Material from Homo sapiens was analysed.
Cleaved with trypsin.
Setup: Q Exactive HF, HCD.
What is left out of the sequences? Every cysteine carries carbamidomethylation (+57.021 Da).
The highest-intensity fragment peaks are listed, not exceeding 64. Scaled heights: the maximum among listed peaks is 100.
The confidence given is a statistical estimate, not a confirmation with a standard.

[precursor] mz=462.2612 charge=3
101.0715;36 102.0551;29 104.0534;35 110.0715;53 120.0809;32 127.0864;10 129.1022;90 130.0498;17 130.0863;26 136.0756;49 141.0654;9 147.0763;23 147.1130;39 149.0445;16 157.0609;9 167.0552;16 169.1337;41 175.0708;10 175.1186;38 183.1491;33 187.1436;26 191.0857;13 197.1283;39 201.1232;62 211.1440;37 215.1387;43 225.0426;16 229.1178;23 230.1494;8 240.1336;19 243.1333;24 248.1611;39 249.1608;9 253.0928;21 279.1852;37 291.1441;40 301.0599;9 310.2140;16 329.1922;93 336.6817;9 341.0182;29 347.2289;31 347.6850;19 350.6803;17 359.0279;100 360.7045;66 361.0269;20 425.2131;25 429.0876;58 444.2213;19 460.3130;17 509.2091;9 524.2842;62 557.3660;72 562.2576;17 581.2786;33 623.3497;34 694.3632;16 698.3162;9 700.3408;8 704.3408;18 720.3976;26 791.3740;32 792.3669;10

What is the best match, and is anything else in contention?
LEKEEAQPIVTK
Confidence: 99%

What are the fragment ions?
129.10 = y1-H2O; 557.37 = y5; 215.14 = a2; 147.11 = y1; 248.16 = y2; 279.19 = y5++; 101.07 = immonium Q; 347.23 = y3; 102.06 = immonium E; 130.09 = y1-NH3; 243.13 = b2; 350.68 = b6++; 460.31 = y4; 700.34 = b6; 230.15 = y2-H2O

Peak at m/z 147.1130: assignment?
m/z: 147.1130 | Ion: y1 | Description: the last residue (K), charge 1+

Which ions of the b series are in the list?
b2 and b6.

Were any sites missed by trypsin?
1, located after K3.

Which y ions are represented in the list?
y1, y2, y3, y4 and y5.